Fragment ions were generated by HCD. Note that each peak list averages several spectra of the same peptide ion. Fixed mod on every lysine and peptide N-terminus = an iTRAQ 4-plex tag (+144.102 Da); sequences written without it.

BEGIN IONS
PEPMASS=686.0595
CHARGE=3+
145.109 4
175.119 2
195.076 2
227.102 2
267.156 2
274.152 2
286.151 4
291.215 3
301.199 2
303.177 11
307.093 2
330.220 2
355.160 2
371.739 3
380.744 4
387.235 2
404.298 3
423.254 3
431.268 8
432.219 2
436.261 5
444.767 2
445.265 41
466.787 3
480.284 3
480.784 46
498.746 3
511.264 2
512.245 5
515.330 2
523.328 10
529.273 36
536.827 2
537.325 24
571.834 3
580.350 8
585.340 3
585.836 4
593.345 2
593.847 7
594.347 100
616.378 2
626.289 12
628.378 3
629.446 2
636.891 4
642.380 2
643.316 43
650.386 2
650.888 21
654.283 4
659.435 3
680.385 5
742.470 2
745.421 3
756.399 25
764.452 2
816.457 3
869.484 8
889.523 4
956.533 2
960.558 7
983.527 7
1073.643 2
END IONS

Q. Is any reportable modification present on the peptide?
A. No.

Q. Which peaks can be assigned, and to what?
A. y1 +R at 175.119, y2 +Q at 303.177, y3 +E at 432.219, y4 +P at 529.273, y5 +N at 643.316, y6 +I at 756.399, y7 +L at 869.484, y8 +N at 983.527, b1 +E at 274.152, b2 +I at 387.235, b3 +K at 659.435, b3 2+ at 330.220, b4 2+ +T at 380.744, b5 +E at 889.523, b5 2+ at 445.265, b6 +A at 960.558, b6 2+ at 480.784, b7 +L at 1073.643, b7 2+ at 537.325, b8 2+ +N at 594.347, b9 2+ +L at 650.888, b11 2+ +IN at 764.452, y2-NH3 at 286.151, y4-H2O at 511.264, y4-NH3 at 512.245, y5-NH3 at 626.289, b4-H2O at 742.470, b4-H2O 2+ at 371.739, b5-H2O 2+ at 436.261, b8-H2O 2+ at 585.340, b8-NH3 2+ at 585.836, b9-NH3 2+ at 642.380, precursor-NH3 3+ at 680.385, int PE at 227.102, int PEQ at 355.160, int IKTE at 616.378, intact tag at 145.109

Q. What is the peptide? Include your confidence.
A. {"EIKTEALNLINPEQR": "99%"}